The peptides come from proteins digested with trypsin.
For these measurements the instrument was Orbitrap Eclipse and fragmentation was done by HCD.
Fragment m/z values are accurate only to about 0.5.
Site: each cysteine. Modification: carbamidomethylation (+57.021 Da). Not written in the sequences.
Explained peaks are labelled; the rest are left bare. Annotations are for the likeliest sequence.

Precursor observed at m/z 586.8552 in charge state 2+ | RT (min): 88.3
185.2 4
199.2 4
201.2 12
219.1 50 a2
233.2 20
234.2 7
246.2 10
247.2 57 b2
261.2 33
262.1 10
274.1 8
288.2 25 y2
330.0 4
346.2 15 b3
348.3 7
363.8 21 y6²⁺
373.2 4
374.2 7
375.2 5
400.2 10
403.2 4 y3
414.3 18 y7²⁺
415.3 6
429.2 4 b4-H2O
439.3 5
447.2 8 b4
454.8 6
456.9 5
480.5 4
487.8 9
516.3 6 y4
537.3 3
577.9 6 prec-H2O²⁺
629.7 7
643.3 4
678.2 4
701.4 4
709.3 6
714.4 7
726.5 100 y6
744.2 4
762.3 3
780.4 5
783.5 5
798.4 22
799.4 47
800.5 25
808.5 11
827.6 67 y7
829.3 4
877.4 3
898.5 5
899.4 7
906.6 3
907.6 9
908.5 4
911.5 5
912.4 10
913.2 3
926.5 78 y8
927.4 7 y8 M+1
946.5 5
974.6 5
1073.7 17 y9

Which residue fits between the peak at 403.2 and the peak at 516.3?
The peaks are 113.1 apart, matching leucine or isoleucine (L/I) with residue mass 113.1.

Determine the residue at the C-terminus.
Arginine, i.e. R.

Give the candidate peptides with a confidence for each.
{"VFVTPLIDLR": 0.99}